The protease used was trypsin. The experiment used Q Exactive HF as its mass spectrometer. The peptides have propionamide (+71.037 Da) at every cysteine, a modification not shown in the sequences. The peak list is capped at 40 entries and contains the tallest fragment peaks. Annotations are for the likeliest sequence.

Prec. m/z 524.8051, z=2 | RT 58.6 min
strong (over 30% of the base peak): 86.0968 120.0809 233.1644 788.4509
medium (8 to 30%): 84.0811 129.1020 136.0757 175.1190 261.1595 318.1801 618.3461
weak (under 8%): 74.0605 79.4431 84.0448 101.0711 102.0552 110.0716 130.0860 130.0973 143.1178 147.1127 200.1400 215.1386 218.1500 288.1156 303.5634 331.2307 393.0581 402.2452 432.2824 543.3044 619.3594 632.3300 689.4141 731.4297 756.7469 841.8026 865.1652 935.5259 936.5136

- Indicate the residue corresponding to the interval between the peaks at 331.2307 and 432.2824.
  Subtraction gives 101.0517, which matches the residue mass of threonine (T) (101.0477).

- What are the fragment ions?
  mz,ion
147.1127,y_1
218.1500,y_2
331.2307,y_3
432.2824,y_4
618.3461,y_6
731.4297,y_7
788.4509,y_8
935.5259,y_9
261.1595,b_2
318.1801,b_3
129.1020,y_1-H2O
130.0860,y_1-NH3
200.1400,y_2-H2O
233.1644,a_2
215.1386,internal TI
74.0605,imm. T
84.0448,imm. E-H2O
84.0811,imm. K-NH3
86.0968,imm. L/I
102.0552,imm. E
120.0809,imm. F

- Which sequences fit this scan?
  {"LFGIGETIAK": "firm"}